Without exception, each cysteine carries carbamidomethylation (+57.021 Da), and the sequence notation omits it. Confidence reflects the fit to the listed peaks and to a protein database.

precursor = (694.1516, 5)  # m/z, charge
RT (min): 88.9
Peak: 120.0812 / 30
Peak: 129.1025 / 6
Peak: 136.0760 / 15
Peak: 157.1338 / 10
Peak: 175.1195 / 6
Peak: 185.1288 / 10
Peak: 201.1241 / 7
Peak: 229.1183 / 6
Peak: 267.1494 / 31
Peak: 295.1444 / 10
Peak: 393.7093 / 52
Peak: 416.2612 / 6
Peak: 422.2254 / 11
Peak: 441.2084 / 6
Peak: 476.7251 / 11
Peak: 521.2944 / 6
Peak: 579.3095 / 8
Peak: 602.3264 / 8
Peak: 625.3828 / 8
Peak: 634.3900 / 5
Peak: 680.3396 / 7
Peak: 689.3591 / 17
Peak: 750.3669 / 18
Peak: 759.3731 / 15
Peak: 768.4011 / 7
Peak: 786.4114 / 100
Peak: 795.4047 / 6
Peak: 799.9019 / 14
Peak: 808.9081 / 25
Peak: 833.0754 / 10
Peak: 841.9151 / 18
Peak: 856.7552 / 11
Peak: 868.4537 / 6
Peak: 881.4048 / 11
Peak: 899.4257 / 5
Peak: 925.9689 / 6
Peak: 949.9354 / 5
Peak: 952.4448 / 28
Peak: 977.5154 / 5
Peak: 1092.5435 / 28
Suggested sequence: YSFKGPHLVQSDGTVPFWAHAGNAIPSADQIR
Estimated probability: 0.90
Modified residues: none
Protein's organism: Mus musculus
Measured neutral mass: 3465.722 Da
Explained peaks: immonium F = 120.0812, immonium Y = 136.0760, internal AI-28 = 157.1338, y1 = 175.1195, internal AI = 185.1288, internal TV = 201.1241, y7(2+) = 393.7093, y3 = 416.2612, b10(2+) = 579.3095, y5 = 602.3264, b6 = 680.3396, y6 = 689.3591, b14-18(2+) = 750.3669, b14(2+) = 759.3731, y7-18 = 768.4011, y7 = 786.4114, b15-18(2+) = 799.9019, b15(2+) = 808.9081, b23(3+) = 833.0754, b24(3+) = 856.7552, y17(2+) = 925.9689
Apparently also in the isolation window: FFDDDLLVSTSK [z=2] - b2 = 295.1444, y4 = 422.2254, y5 = 521.2944, y9 = 977.5154, y10 = 1092.5435

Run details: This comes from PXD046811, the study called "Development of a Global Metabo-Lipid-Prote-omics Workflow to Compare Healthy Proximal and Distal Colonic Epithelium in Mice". Biological source: Mus musculus. Experimental condition: genotype: wild type; health: healthy. Digest: trypsin. Precursors were fragmented using HCD; instrument: Q Exactive HF-X.